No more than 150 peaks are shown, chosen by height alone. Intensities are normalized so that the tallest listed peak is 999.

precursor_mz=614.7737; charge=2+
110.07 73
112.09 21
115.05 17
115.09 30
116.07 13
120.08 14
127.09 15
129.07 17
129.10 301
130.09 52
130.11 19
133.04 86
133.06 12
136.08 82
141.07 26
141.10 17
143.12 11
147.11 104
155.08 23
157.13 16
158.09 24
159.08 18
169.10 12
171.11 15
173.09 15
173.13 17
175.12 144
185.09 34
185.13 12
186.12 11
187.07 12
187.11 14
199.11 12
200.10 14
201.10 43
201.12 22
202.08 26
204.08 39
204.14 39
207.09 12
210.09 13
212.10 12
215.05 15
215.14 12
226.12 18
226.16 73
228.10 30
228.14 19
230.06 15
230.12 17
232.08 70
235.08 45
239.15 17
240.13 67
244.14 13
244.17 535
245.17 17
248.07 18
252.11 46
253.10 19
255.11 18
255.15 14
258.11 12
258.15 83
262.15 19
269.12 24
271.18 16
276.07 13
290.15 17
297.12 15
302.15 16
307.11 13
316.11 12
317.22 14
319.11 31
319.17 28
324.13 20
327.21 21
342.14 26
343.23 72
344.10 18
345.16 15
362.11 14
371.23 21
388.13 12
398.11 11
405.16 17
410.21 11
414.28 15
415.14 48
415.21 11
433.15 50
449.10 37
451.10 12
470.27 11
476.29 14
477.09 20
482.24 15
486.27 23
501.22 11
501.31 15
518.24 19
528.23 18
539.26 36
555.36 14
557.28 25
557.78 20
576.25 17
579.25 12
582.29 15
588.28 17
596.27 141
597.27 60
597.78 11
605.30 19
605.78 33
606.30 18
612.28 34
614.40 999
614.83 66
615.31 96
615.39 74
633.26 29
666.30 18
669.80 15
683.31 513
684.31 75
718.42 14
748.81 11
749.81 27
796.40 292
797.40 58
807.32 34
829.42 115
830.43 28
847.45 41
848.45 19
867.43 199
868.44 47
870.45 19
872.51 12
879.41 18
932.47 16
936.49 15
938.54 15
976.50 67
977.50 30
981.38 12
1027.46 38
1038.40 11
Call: GGSC[+57.0215]AISGGYGSR
ID confidence: 99%
Elemental formula: C48H77N17O19S | Mass error: +2.1 ppm | Share of listed intensity explained: 32% | Backbone bonds with an ion: 11 of 12 | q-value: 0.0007 | Observed mass: 1227.533 Da | Peptide ends: one end was not made by the enzyme | Stretches of unproven order: none
Annotated peaks:
175.12 → y1
262.15 → y2
319.17 → y3
482.24 → y4
539.26 → y5
596.27 → y6
683.31 → y7
796.40 → y8
867.43 → y9
1027.46 → y10
115.05 → b2
202.08 → b3
362.11 → b4
433.15 → b5
633.26 → b7
158.09 → y1-NH3
244.14 → y2-H2O
302.15 → y3-NH3
579.25 → y6-NH3
344.10 → b4-H2O
415.14 → b5-H2O
240.13 → internal ISG-H2O
258.15 → internal ISG
319.11 → internal SC[+57.0215]A
345.16 → internal C[+57.0215]AI
112.09 → immonium R-NH3
133.04 → immonium C(cam)
136.08 → immonium Y
684.31 → y7 iso1
797.40 → y8 iso1
868.44 → y9 iso1

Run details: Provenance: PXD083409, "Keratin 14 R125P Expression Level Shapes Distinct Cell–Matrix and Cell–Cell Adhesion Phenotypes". The sample was taken from Homo sapiens. Conditions of this sample: material: integrin adhesion complexes from keratinocytes; time: 72 h culture; extract: DTBP-crosslinked integrin adhesion complex isolation, in-gel trypsin digestion. Protease: trypsin. Instrument for these spectra: Q Exactive HF.